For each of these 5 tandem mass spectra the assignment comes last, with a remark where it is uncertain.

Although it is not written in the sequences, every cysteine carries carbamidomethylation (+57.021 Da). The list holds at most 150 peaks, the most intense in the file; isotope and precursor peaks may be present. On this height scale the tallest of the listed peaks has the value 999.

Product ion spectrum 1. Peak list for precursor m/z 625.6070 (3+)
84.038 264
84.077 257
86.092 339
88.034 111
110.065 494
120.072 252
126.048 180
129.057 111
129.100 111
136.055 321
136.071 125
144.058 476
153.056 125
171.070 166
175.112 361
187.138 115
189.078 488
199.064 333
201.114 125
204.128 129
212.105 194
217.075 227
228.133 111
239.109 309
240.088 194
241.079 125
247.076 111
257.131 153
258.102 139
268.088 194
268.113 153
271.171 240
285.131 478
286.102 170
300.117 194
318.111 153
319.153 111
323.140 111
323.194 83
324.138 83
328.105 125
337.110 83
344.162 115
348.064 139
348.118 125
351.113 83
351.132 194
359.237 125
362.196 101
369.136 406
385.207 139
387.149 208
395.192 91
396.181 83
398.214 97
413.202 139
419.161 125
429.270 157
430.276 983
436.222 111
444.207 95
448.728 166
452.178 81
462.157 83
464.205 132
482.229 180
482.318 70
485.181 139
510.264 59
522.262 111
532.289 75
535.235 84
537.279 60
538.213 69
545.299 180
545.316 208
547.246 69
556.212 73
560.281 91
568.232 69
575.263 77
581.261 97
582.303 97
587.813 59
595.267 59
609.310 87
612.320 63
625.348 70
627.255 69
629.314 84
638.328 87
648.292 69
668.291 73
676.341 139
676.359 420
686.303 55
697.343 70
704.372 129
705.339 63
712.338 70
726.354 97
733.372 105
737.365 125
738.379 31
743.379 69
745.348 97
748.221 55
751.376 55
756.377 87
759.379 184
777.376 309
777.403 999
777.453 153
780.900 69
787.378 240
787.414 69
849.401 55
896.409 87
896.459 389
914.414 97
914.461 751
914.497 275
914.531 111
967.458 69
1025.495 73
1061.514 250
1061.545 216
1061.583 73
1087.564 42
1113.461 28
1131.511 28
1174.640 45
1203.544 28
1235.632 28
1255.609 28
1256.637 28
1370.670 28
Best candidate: DTSS(+79.97)ETLFHTMDAAIR
Probability: 45%
Not ruled out: DT(+79.97)SSETLFHTMDAAIR (30%); DTS(+79.97)SETLFHTMDAAIR (15%); DTSSET(+79.97)LFHTMDAAIR (5%)
Assigned peaks, taking the likeliest candidate: y(2)-17 at 271.171, b(3)-18 at 286.102, int. MDA at 318.111, y(3) at 359.237, int. LFH at 398.214, int. TMDA at 419.161, y(4) at 430.276, y(8)-18^2 at 448.728, int. HTMD at 485.181, y(9)-18^2 at 522.262, y(5) at 545.299, y(10)^2 at 587.813, y(11)-18^2 at 629.314, y(11)^2 at 638.328, y(6) at 676.341, y(13)-98^2 at 737.365, y(7)-18 at 759.379, y(7) at 777.403, y(8) at 914.461, y(9) at 1061.514

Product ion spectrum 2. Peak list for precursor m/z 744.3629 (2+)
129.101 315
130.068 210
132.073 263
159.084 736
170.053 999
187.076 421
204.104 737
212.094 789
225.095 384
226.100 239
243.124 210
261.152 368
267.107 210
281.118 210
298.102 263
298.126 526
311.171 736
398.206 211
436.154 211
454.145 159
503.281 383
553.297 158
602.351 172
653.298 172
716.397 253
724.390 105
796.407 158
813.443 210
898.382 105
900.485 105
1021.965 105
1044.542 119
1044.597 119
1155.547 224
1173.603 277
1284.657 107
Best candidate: WQEGSSPNVLENK
Probability: 99%
Assigned peaks: y(1)-18 at 129.101, y(2) at 261.152, y(4) at 503.281, y(5) at 602.351, y(6) at 716.397, y(7)-17 at 796.407, y(7) at 813.443, y(8) at 900.485, y(10) at 1044.542, y(11)-18 at 1155.547

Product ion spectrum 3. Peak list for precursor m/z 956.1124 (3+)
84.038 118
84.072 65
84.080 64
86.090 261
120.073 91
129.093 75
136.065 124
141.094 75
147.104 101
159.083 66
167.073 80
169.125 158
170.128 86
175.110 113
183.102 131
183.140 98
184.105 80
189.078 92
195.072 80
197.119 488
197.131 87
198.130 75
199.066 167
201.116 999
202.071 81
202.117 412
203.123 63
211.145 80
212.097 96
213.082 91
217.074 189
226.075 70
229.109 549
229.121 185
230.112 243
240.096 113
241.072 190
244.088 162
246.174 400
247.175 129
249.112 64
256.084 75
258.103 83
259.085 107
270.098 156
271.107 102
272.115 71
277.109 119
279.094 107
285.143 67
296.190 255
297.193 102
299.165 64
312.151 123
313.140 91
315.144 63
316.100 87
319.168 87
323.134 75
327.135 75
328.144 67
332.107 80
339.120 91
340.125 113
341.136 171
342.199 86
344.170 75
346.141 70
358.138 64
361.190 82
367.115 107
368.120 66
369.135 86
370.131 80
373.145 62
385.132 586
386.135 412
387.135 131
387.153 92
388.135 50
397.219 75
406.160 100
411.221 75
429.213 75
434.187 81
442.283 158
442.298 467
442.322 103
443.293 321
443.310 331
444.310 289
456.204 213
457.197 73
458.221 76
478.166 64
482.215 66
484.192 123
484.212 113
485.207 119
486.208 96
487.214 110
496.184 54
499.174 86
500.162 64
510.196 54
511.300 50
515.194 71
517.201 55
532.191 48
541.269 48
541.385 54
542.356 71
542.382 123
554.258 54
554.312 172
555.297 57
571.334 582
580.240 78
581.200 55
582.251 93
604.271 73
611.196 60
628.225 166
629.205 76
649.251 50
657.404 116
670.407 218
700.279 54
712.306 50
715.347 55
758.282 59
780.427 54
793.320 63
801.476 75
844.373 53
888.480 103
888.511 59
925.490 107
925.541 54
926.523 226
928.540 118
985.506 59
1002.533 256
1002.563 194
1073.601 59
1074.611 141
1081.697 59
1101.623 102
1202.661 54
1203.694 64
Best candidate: EGSENEFEEVQEEQTVNSMVPIWR
Probability: 60%
Assigned peaks: y(2)-17 at 344.170, b(4)-18 at 385.132, b(5)-18 at 499.174, b(5)-17 at 500.162, y(4)-17 at 554.312, y(4) at 571.334, b(6)-18 at 628.225, b(6)-17 at 629.205, y(5) at 670.407, y(7) at 888.480, y(8)-17 at 985.506, y(8) at 1002.533

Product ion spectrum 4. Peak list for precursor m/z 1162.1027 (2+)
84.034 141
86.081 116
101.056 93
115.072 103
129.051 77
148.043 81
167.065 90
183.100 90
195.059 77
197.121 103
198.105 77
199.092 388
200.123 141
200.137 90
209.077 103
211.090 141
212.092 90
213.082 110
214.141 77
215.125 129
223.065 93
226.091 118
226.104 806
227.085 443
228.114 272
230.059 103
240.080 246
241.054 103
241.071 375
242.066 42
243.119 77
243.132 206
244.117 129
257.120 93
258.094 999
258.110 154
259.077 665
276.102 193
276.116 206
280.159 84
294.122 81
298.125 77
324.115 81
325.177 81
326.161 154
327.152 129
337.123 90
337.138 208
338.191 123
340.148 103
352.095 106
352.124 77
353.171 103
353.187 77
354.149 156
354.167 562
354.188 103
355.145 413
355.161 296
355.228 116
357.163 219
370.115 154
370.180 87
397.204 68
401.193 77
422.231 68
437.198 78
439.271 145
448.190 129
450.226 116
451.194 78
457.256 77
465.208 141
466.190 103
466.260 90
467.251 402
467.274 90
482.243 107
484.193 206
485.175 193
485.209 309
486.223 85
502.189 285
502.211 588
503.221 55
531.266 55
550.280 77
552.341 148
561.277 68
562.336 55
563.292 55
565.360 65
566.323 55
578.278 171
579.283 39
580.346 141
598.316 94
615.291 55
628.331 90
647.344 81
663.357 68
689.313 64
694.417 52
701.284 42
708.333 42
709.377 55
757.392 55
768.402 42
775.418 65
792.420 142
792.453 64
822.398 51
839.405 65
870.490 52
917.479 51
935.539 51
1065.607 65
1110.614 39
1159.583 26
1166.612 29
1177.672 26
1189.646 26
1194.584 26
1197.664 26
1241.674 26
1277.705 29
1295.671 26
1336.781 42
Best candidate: NLEEPQQLLETLADNLPEQE
Probability: 60%
Assigned peaks: a(2) at 200.137, y(2)-18 at 258.110, y(2) at 276.116, b(3)-17 at 340.148, b(4) at 486.223, y(4) at 502.211, y(5) at 615.291, b(7) at 839.405, a(10) at 1166.612, b(10) at 1194.584, b(11) at 1295.671

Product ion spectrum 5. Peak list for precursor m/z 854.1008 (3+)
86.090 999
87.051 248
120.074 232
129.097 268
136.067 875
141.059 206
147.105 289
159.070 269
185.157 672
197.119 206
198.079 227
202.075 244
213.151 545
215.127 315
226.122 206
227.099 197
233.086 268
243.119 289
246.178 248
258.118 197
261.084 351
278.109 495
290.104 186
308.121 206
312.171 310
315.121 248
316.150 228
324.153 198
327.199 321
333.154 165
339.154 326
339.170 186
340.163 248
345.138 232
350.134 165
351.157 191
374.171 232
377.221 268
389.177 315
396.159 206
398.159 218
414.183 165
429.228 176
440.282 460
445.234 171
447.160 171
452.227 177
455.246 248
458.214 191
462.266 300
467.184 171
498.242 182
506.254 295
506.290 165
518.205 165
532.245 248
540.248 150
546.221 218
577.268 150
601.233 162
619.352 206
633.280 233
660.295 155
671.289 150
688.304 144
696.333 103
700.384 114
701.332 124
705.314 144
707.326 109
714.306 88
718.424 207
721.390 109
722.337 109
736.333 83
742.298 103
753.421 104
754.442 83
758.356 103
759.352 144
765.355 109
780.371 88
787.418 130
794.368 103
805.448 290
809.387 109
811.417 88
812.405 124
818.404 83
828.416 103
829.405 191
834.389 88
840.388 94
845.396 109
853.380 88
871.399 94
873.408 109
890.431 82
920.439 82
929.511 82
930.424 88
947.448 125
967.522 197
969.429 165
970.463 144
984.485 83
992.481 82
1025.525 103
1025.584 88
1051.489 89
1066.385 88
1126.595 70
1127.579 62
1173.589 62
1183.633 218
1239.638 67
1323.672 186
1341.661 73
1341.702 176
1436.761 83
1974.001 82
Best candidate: VLNSTGADAYNLGTGTGYSVLEMVK
Probability: 90%
Assigned peaks: y(2) at 246.178, b(3) at 327.199, y(3) at 377.221, y(4) at 506.254, y(5) at 619.352, y(6) at 718.424, b(8) at 758.356, y(7) at 805.448, b(9) at 829.405, b(10) at 992.481, y(9) at 1025.525, y(10) at 1126.595, y(13)-18 at 1323.672, y(13) at 1341.661, y(14)-18 at 1436.761

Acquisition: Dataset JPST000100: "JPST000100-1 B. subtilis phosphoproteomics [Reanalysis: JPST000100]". The sample is from Bacillus subtilis. Digestion: trypsin. Analysis was carried out on TripleTOF 5600.